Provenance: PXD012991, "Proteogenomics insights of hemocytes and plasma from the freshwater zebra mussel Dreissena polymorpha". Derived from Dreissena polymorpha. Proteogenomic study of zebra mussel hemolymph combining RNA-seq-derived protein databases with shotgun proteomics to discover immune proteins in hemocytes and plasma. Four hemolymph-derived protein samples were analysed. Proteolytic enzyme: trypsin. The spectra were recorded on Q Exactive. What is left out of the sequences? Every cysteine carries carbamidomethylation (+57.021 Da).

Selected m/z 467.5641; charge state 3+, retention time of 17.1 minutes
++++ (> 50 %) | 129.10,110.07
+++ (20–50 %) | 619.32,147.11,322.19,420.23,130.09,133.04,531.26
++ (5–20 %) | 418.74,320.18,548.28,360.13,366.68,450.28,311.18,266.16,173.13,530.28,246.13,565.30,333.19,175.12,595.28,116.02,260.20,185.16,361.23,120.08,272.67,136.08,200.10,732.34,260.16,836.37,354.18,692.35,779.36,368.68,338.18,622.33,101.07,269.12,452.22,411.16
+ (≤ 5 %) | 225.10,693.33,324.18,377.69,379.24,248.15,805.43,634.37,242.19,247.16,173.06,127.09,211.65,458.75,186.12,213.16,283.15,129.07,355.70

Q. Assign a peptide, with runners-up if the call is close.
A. HKLADGCAQCLK [0.99]

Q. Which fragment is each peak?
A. Imm-Q = 101.07 | Imm-H = 110.07 | y1-H2O = 129.10 | y1-NH3 = 130.09 | Imm-C(cam) = 133.04 | y1 = 147.11 | internal DG = 173.06 | internal AQ = 200.10 | y2-H2O = 242.19 | b2-H2O = 248.15 | y2 = 260.20 | b2 = 266.16 | internal CAQ = 360.13 | b3-H2O = 361.23 | b3 = 379.24 | y3 = 420.23 | b4 = 450.28 | y4-H2O = 530.28 | y4-NH3 = 531.26 | y4 = 548.28 | b5 = 565.30 | y5 = 619.32 | b6 = 622.33 | y6 = 779.36 | y7 = 836.37

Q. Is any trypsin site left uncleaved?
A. Missed after K2; count 1.

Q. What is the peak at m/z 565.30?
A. m/z 565.30 is identified as b5, representing the first 5 residues (HKLAD), charge 1+.

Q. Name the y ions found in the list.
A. y1, y2, y3, y4, y5, y6 and y7.

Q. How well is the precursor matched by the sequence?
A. The error is +0.3 ppm relative to the theoretical m/z of 467.5640.